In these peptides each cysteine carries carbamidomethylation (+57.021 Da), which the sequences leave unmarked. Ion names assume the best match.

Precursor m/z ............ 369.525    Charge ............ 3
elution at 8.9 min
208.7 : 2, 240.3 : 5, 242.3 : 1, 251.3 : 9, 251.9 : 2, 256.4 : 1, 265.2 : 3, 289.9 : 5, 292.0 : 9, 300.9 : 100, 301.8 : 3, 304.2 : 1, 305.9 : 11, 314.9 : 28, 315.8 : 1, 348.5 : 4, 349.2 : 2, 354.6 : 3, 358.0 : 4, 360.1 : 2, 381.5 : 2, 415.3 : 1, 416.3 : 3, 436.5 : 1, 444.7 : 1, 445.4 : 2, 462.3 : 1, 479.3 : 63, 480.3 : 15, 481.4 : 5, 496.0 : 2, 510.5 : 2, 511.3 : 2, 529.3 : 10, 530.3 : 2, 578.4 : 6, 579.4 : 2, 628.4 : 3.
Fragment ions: 479.3 y4, 240.3 y4^2, 578.4 y5, 289.9 y5^2, 416.3 b4, 529.3 b5, 265.2 b5^2, 628.4 b6, 314.9 b6^2, 445.4 b8^2, 511.3 b5-H2O, 305.9 b6-H2O^2, 480.3 y4 iso1, 530.3 b5 iso1, 579.4 y5 iso1
Peptide call: SGRDLVNM(+15.99)AK, 99%
Intensity explained: 50%
Bonds covered: 4 of 9
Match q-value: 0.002
From protein: rRNA 2'-O-methyltransferase fibrillarin (CHLRE_02g077300v5, A8IA86)
Species: Chlamydomonas reinhardtii
Precursor neutral mass: 1105.553 Da
Stretches of unproven order: S1-D4, N7-M8, A9-K10

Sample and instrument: The sample was sourced from Chlamydomonas reinhardtii. The study asks how light perception leads to photoprotective qE responses in Chlamydomonas reinhardtii and shows that CONSTANS and NF-Y transcription factors form a complex regulated by the SPA1/COP1 E3 ubiquitin ligase. This single run is a gel band from an anti-FLAG co-immunoprecipitation of NF-YB–Venus–3xFLAG from a complemented nfyb-1 strain after high-light treatment, used to identify interacting partners such as NF-YC. The sample: material: cells; extract: anti-FLAG co-immunoprecipitate, gel band, in-gel trypsin digest. Proteolysis: trypsin. Instrument: LTQ Orbitrap; fragmentation: CID. Fragment masses are of low resolution, good to about 0.5 m/z.